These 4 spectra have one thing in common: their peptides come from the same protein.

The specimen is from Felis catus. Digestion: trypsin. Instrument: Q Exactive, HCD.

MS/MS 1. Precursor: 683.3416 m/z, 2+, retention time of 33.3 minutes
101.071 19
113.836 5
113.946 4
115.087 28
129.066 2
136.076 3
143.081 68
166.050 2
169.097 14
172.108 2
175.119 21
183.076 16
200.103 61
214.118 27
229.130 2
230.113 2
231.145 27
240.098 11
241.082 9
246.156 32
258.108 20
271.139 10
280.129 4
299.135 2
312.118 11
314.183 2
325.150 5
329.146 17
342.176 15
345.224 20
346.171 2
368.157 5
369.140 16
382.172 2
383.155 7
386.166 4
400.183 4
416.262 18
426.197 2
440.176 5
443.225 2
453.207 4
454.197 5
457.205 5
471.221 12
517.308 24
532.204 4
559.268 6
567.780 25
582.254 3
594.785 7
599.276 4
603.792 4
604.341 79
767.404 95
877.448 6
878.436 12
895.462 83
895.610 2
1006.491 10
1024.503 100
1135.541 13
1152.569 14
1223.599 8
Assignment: AAAQEQYSTAVAR (prob. 99%)
What each peak is: imm. Q = 101.071, a2 = 115.087, imm. Y = 136.076, b2 = 143.081, int(AQ-CO) = 172.108, y1 = 175.119, int(AQ) = 200.103, b3 = 214.118, y2-NH3 = 229.130, int(QE-CO) = 230.113, int(QE-H2O) = 240.098, y2 = 246.156, int(QE) = 258.108, int(AAQ) = 271.139, a4 = 314.183, b4-NH3 = 325.150, int(AQE) = 329.146, b4 = 342.176, y3 = 345.224, int(QEQ-H2O) = 368.157, int(QEQ) = 386.166, int(AAQE) = 400.183, y4 = 416.262, a5 = 443.225, b5-H2O = 453.207, b5-NH3 = 454.197, int(AQEQ) = 457.205, b5 = 471.221, y5 = 517.308, y10-H2O^2+ = 567.780, b6-NH3 = 582.254, b6 = 599.276, y11-NH3^2+ = 603.792, y6 = 604.341, y7 = 767.404, y8-H2O = 877.448, y8-NH3 = 878.436, y8 = 895.462, y9-H2O = 1006.491, y9 = 1024.503, y10-NH3 = 1135.541, y10 = 1152.569, y11 = 1223.599

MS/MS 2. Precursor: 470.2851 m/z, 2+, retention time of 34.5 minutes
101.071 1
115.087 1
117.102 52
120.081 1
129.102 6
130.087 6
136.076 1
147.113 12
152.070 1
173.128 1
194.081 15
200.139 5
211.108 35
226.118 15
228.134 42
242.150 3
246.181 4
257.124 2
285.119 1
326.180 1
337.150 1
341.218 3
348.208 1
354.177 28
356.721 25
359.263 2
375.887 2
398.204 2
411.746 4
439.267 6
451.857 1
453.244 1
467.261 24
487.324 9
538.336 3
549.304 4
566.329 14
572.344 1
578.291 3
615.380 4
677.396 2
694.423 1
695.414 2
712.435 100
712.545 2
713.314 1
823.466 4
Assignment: VQPQQLVK (prob. 99%)
What each peak is: imm. Q = 101.071, y1-H2O = 129.102, y1-NH3 = 130.087, y1 = 147.113, a2 = 200.139, b2-NH3 = 211.108, int(QP) = 226.118, b2 = 228.134, int(QL) = 242.150, y2 = 246.181, int(QQ) = 257.124, int(QLV) = 341.218, y6-NH3^2+ = 348.208, int(QPQ) = 354.177, y6^2+ = 356.721, y3 = 359.263, b4 = 453.244, int(PQQL) = 467.261, y4 = 487.324, int(PQQLV) = 566.329, y5 = 615.380, y6-NH3 = 695.414, y6 = 712.435, y7-NH3 = 823.466

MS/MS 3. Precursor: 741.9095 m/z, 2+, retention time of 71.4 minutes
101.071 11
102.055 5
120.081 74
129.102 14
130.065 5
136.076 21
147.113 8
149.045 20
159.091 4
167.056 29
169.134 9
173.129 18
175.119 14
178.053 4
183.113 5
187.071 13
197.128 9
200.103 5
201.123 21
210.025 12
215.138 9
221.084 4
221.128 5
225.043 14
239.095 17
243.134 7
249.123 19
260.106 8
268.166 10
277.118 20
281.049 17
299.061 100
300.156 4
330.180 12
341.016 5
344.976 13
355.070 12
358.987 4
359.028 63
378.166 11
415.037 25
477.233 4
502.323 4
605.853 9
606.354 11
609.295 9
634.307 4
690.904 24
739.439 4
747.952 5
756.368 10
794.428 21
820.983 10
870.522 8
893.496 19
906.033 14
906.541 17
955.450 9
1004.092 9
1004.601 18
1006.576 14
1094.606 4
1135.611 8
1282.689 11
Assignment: VTFELVYEELLK (prob. 99%)
What each peak is: imm. E = 102.055, imm. F = 120.081, y1-H2O = 129.102, imm. Y = 136.076, y1 = 147.113, a2 = 173.129, b2-H2O = 183.113, b2 = 201.123, b3-H2O = 330.180, int(TFE) = 378.166, b4 = 477.233, y4 = 502.323, y6 = 794.428, y7 = 893.496, y8 = 1006.576, y9 = 1135.611, y10 = 1282.689

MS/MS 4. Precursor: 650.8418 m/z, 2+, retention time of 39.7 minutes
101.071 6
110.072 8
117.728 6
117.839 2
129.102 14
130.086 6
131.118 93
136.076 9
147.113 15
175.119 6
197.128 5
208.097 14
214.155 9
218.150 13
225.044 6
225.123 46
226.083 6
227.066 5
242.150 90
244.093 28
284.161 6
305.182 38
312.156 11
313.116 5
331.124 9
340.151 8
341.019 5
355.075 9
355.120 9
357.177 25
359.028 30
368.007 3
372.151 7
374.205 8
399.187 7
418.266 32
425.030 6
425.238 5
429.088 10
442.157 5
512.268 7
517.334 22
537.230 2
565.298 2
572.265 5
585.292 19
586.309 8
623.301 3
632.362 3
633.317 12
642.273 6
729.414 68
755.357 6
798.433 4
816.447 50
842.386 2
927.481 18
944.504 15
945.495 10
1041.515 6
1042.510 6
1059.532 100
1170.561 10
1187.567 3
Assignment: LQDQSPDVLSAK (prob. 99%)
What each peak is: imm. Q = 101.071, y1-H2O = 129.102, y1-NH3 = 130.086, y1 = 147.113, a2 = 214.155, y2 = 218.150, b2-NH3 = 225.123, b2 = 242.150, int(QD) = 244.093, y3 = 305.182, int(PDV) = 312.156, int(DQS-H2O) = 313.116, int(DQS) = 331.124, b3-NH3 = 340.151, b3 = 357.177, int(QDQ) = 372.151, int(SPDV) = 399.187, y4 = 418.266, int(PDVL) = 425.238, int(PDVLS) = 512.268, y5 = 517.334, b5 = 572.265, y11-H2O^2+ = 585.292, y6 = 632.362, y7 = 729.414, y8-H2O = 798.433, y8 = 816.447, y9-NH3 = 927.481, y9 = 944.504, y10-H2O = 1041.515, y10-NH3 = 1042.510, y10 = 1059.532, y11-NH3 = 1170.561

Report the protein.
Inter-alpha-trypsin inhibitor heavy chain 4 (ITIH4, A0ABI7XZM6).

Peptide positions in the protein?
AAAQEQYSTAVAR (154-166), VTFELVYEELLK (195-206), VQPQQLVK (218-225), LQDQSPDVLSAK (551-562).

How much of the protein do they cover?
Sequence coverage is 5% (45 of 988 residues).